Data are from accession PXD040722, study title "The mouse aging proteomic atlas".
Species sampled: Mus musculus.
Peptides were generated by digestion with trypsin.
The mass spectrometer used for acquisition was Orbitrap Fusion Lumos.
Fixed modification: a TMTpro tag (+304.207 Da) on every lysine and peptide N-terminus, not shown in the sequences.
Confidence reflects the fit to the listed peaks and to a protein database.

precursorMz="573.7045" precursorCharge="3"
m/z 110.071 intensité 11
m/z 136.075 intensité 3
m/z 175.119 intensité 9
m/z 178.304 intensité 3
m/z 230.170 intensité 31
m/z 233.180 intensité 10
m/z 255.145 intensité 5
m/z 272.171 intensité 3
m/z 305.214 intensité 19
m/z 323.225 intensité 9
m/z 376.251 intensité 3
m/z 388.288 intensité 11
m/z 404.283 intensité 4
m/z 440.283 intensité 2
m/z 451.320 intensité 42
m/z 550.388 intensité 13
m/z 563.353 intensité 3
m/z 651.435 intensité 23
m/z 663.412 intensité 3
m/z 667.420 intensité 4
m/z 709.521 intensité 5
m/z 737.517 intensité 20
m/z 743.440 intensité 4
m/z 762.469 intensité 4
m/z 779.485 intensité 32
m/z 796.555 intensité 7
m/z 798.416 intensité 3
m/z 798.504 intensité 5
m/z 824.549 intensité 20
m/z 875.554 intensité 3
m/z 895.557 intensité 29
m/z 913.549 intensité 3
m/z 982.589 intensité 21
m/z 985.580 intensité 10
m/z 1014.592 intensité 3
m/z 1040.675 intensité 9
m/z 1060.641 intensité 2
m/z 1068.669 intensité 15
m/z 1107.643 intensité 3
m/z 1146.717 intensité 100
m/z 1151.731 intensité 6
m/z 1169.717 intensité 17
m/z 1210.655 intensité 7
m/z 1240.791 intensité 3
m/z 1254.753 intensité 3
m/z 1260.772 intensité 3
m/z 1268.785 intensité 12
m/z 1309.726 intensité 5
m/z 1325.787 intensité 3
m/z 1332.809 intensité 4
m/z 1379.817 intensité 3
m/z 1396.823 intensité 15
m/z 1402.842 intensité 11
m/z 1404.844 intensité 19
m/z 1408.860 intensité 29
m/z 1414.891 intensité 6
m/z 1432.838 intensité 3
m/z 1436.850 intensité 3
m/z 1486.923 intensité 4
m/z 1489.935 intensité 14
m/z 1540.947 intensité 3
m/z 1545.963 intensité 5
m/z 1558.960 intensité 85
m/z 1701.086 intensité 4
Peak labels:
451.320 y(1)
550.388 y(2)
651.435 y(3)
798.504 y(4)
895.557 y(5)
982.589 y(6)
737.517 b(1)
824.549 b(2)
1068.669 b(4)
1169.717 b(5)
1268.785 b(6)
709.521 a(1)
796.555 a(2)
1040.675 a(4)
1240.791 a(6)
305.214 cleaved tag
Proposed sequence: KSPFTVK
Conf.: high
Theoretical neutral mass: 1718.0912 Da; Backbone bonds with an ion: 6 of 6; From protein: Probable E3 ubiquitin-protein ligase HERC4 (Herc4, Q6PAV2); Protein's organism: Mus musculus; Precursor neutral mass: 1718.092 Da; Residues whose order the peaks leave open: none